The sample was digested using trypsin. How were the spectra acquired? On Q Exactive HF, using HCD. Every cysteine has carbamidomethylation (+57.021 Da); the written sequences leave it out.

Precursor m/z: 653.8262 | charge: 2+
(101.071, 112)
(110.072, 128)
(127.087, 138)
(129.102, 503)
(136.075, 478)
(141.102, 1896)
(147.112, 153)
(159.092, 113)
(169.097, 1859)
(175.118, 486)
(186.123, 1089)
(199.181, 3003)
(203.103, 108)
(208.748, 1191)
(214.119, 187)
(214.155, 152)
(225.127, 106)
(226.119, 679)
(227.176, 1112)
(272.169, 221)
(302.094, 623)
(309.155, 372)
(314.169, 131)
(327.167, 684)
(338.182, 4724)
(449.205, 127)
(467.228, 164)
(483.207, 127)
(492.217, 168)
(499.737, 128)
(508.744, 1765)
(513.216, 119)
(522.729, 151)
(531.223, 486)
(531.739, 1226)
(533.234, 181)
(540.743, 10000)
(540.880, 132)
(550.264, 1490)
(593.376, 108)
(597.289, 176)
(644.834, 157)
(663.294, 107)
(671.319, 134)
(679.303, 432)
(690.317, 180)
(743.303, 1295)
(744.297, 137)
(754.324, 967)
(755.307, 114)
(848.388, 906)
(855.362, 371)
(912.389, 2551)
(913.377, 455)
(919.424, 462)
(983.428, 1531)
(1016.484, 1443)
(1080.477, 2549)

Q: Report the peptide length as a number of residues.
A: 12 residues.

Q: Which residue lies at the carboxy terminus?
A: R = arginine.

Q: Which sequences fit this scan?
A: IIPAGTGM(ox)PDYR (99%)

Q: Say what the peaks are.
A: 540.743 is y10++, 338.182 is y2, 199.181 is a2, 912.389 is y8, 1080.477 is y10, 141.102 is int(PA-CO), 169.097 is int(PA), 508.744 is y10-CH4SO++, 983.428 is y9, 550.264 is y4, 1016.484 is y10-CH4SO, 531.739 is y10-H2O++, 227.176 is b2, 754.324 is y6, 848.388 is y8-CH4SO, 327.167 is int(PAGT), 226.119 is int(PAG), 175.118 is y1, 531.223 is int(PAGTGM(ox)), 136.075 is Y immonium, 919.424 is y9-CH4SO, 855.362 is y7, 533.234 is y4-NH3, 690.317 is y6-CH4SO, 597.289 is y11++, 492.217 is y9++, 483.207 is y9-H2O++